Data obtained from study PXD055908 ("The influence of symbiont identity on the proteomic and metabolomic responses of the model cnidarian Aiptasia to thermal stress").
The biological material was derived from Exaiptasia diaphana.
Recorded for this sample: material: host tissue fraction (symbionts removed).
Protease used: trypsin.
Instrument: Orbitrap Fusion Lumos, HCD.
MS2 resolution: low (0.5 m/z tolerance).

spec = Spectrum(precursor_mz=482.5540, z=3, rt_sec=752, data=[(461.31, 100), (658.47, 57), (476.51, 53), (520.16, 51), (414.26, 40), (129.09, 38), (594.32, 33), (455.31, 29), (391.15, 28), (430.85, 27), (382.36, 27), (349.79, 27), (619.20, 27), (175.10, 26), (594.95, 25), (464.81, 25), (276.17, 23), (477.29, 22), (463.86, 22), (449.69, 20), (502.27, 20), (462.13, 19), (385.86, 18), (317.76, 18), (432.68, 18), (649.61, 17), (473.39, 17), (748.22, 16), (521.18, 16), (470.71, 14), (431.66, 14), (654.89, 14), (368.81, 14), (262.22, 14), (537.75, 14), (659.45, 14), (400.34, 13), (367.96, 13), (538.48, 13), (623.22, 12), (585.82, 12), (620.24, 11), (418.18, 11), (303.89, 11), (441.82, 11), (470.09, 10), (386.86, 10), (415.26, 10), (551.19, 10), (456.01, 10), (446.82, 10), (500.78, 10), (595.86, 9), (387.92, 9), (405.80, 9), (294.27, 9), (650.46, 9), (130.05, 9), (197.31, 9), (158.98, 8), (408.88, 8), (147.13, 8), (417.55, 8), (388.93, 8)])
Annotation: 175.10: y1; 391.15: y3; 520.16: y4; 619.20: y5; 748.22: y6; 654.89: y10 2+; 551.19: b4; 349.79: b5 2+; 414.26: b6 2+; 463.86: b7 2+; 276.17: b4 2+ or b2-H2O; 476.51: prec-H2O 3+; 521.18: y4 iso1; 620.24: y5 iso1
Likeliest peptide: HRQEM[Oxidation]EVESER
Match confidence: confident
Alternatives: nothing close
Mods: oxidation on M5; Calculated monoisotopic mass: 1444.6365 Da; Bond coverage: 7 of 10; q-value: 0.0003; Organism: Exaiptasia diaphana